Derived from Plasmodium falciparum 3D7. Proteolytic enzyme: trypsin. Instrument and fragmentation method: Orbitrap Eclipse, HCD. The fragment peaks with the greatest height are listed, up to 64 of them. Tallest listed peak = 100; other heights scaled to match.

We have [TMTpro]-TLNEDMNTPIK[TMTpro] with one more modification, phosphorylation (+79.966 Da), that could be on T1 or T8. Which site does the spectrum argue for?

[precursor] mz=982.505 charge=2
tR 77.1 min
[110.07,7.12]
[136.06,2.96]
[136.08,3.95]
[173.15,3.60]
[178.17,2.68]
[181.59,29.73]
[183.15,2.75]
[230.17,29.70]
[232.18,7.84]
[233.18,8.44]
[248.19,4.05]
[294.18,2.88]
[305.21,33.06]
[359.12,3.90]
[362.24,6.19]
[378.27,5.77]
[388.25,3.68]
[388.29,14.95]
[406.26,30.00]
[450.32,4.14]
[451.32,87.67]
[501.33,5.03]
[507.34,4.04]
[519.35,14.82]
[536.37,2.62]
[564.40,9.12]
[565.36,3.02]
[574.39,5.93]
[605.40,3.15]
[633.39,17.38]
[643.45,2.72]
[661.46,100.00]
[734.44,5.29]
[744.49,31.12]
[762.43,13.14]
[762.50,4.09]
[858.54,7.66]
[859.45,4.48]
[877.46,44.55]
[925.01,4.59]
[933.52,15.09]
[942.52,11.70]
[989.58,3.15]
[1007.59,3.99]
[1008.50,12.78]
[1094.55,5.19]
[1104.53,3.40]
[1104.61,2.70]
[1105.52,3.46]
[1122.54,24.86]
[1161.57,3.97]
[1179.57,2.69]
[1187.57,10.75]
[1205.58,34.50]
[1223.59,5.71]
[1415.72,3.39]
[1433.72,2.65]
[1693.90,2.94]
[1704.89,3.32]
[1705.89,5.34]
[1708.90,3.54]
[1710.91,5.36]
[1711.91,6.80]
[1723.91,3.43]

Localized to T8: [TMTpro]-TLNEDMNT[Phospho]PIK[TMTpro]. b1+ at 406.26, b5+ at 877.46 and b7+ at 1122.54 can be explained by T8 but not by T1.

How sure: confident
Peak labels: 451.32 -> y1+ +K[TMTpro], 564.40 -> y2+ +I, 661.46 -> y3+ +P, 406.26 -> b1+ +[TMTpro]-T, 519.35 -> b2+ +L, 633.39 -> b3+ +N, 762.43 -> b4+ +E, 877.46 -> b5+ +D, 1008.50 -> b6+ +M, 1122.54 -> b7+ +N, 643.45 -> y3-H2O+, 744.49 -> y4-H3PO4+, 858.54 -> y5-H3PO4+, 989.58 -> y6-H3PO4+, 1104.61 -> y7-H3PO4+, 501.33 -> b2-H2O+, 859.45 -> b5-H2O+, 1104.53 -> b7-H2O+, 1105.52 -> b7-NH3+, 1205.58 -> b8-H3PO4+, 1415.72 -> b10-H3PO4+, 378.27 -> a1+, 605.40 -> a3+, 734.44 -> a4+, 1094.55 -> a7+, 933.52 -> precursor-H3PO4++, 359.12 -> internal-NED, 305.21 -> tag ion